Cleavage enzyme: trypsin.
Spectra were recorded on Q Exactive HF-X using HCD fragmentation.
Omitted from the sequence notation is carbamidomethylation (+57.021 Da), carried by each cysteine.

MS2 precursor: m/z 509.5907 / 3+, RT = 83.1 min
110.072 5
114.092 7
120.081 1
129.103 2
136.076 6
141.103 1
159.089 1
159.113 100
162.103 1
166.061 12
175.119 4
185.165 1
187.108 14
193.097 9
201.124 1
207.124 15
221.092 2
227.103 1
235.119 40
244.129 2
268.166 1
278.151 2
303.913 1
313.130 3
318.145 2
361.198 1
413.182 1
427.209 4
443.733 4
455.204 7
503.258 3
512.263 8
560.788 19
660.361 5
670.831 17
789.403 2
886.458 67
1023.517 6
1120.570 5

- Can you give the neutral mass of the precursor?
  Multiplying (m/z − 1.00728) by 3 gives a neutral mass of 1525.750 Da.

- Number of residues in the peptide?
  It has 12 residues.

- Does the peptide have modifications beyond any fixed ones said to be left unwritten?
  Negative.

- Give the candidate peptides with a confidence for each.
  SVGYPHPEWIWR [99%]

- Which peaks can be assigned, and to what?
  y1 175.119; y2 361.198; y4 660.361; y5 789.403; y6 886.458; y6(2+) 443.733; y7 1023.517; y7(2+) 512.263; y8 1120.570; y8(2+) 560.788; y10(2+) 670.831; b2 187.108; b3 244.129; y7-18(2+) 503.258; a2 159.113; int(GY-28) 193.097; int(PH-28) 207.124; int(GY) 221.092; int(PE) 227.103; int(PH) 235.119; int(GYP) 318.145; int(PEW) 413.182; int(GYPH) 455.204; immonium H 110.072; immonium Y 136.076; immonium W 159.089